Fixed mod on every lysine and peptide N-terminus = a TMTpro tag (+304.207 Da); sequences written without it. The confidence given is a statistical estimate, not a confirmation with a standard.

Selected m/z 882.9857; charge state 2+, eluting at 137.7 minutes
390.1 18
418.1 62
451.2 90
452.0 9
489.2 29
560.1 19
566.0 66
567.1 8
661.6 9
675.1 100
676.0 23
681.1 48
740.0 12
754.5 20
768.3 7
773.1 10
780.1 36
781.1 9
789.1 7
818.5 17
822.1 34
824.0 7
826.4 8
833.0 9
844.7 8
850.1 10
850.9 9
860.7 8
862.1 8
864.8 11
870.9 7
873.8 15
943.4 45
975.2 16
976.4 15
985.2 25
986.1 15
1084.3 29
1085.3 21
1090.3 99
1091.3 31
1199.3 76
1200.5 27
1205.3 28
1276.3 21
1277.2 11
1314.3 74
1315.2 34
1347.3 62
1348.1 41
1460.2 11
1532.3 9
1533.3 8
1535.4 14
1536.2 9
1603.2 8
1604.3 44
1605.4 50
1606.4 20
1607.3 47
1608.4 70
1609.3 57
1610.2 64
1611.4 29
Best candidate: IAADFYVDDK - 0.99
Modified residues: only the fixed ones
Formula: C69[13C]14H127N13[15N]4O24
Error: -1.3 ppm
Share of listed intensity explained: 64%
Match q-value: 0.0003
Organism: Bacillus phage
Precursor neutral mass: 1763.957 Da
Stretches of unproven order: none
Ions assigned:
390.1 18 a1
418.1 62 b1
451.2 90 y1
452.0 9 y1 iso1
489.2 29 b2
560.1 19 b3
566.0 66 y2
567.1 8 y2 iso1
661.6 9 ?
675.1 100 b4
676.0 23 b4 iso1
681.1 48 y3
740.0 12 ?
754.5 20 ?
768.3 7 ?
773.1 10 ?
780.1 36 y4
781.1 9 y4 iso1
789.1 7 ?
818.5 17 ?
822.1 34 b5
824.0 7 ?
826.4 8 ?
833.0 9 ?
844.7 8 ?
850.1 10 ?
850.9 9 ?
860.7 8 ?
862.1 8 ?
864.8 11 ?
870.9 7 ?
873.8 15 parent-H2O++
943.4 45 y5
975.2 16 ?
976.4 15 ?
985.2 25 b6
986.1 15 b6 iso1
1084.3 29 b7
1085.3 21 b7 iso1
1090.3 99 y6
1091.3 31 y6 iso1
1199.3 76 b8
1200.5 27 ?
1205.3 28 y7
1276.3 21 y8
1277.2 11 y8 iso1
1314.3 74 b9
1315.2 34 b9 iso1
1347.3 62 y9
1348.1 41 y9 iso1
1460.2 11 ?
1532.3 9 ?
1533.3 8 ?
1535.4 14 ?
1536.2 9 ?
1603.2 8 ?
1604.3 44 ?
1605.4 50 ?
1606.4 20 ?
1607.3 47 ?
1608.4 70 ?
1609.3 57 ?
1610.2 64 ?
1611.4 29 ?

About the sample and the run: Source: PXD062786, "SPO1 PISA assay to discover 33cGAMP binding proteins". The sample was sourced from Bacillus phage SPO1. Sample conditions: material: phage-infected cell lysate; extract: soluble protein after heat treatment (PISA); multiplexed conditions: buffer control, 3′3′-cGAMP 200 µM, 3′3′-cGG 200 µM; heat gradient 48–58 °C. The protease here was trypsin. For these measurements the instrument was Orbitrap Eclipse and fragmentation was done by CID. Fragment tolerance: 0.5 m/z.